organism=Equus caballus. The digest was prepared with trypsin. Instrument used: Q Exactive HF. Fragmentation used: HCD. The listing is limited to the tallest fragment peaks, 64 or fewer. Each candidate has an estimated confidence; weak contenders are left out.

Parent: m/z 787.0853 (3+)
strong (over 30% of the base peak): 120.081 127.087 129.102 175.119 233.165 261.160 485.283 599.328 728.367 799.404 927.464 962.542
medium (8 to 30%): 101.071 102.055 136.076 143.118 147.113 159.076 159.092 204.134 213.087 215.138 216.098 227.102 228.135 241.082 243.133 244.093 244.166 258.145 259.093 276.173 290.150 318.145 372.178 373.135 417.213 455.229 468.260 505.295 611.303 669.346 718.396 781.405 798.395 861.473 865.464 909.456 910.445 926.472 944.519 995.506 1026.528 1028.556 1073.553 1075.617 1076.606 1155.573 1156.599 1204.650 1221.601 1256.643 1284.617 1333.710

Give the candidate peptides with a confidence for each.
LFFKPDLTLEEVQAENPNVR
Estimated confidence: confident, 99%

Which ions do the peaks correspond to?
y7 = 799.404, y8 = 927.464, y4 = 485.283, y6 = 728.367, y5 = 599.328, imm(F) = 120.081, a2 = 233.165, b8 = 962.542, b2 = 261.160, y1 = 175.119, b8-H2O = 944.519, y8-NH3 = 910.445, y9 = 1026.528, b11 = 1333.710, y8-H2O = 909.456, b9 = 1075.617, imm(E) = 102.055, y10 = 1155.573, int. EE = 259.093, int. FK = 276.173, b10 = 1204.650, y4-NH3 = 468.260, int. LE = 243.133, imm(Q) = 101.071, int. EN = 244.093, int. VQ = 228.135, int. EN-CO = 216.098, y8-H2O++ = 455.229, int. PD = 213.087, int. PDLTLE = 669.346, int. LEE = 372.178, int. EE-H2O = 241.082, int. LT = 215.138, prec-NH3+++ = 781.405, y11 = 1284.617

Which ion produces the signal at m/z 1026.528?
That peak, m/z 1026.528, is y9: the last 9 residues (VQAENPNVR), charge 1+.

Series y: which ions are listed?
y1, y4, y5, y6, y7, y8, y9, y10 and y11.

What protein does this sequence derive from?
Beta-1,4-galactosyltransferase (B4GALT4, A0A3Q2H9P1), residues 90 to 109.

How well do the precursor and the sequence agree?
The calculated m/z comes out at 787.0813, for an error of +5.1 ppm.